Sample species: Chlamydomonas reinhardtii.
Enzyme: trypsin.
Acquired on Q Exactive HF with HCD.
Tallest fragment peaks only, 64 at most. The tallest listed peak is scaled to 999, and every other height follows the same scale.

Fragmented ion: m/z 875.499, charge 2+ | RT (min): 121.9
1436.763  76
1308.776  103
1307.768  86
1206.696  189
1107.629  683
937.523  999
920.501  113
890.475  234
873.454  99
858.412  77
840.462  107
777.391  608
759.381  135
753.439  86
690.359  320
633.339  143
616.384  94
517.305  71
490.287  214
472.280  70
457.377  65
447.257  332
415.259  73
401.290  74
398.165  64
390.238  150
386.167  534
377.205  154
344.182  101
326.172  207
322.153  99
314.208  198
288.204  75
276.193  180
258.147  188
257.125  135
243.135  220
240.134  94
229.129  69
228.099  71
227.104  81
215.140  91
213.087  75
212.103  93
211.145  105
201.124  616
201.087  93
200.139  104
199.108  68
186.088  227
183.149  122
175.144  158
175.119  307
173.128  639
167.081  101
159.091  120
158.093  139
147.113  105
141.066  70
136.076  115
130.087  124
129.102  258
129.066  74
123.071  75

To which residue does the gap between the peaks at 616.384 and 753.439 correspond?
That is a gap of 137.055, so it matches histidine (H) (residue mass 137.059).

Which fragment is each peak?
- 158.09: y1-NH3
- 173.13: a2
- 175.12: y1
- 201.12: b2
- 240.13: int. TVG-H2O
- 258.15: int. TVG
- 288.20: y2
- 314.21: b3
- 322.15: int. PSH
- 326.17: int. LET-H2O
- 344.18: int. LET
- 517.31: y4
- 616.38: y5
- 753.44: y6
- 840.46: y7
- 920.50: y8-NH3
- 937.52: y8
- 1107.63: y10
- 1206.70: y11

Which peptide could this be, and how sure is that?
SLLETVGLPSHVQTIR
Match confidence: 99%

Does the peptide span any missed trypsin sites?
There are none.

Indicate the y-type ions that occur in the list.
y1, y2, y4, y5, y6, y7, y8, y10 and y11.

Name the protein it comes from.
Uncharacterized protein (CHLRE_12g498200v5, A8JGK2), residues 55 to 70.

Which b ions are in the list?
b2 and b3.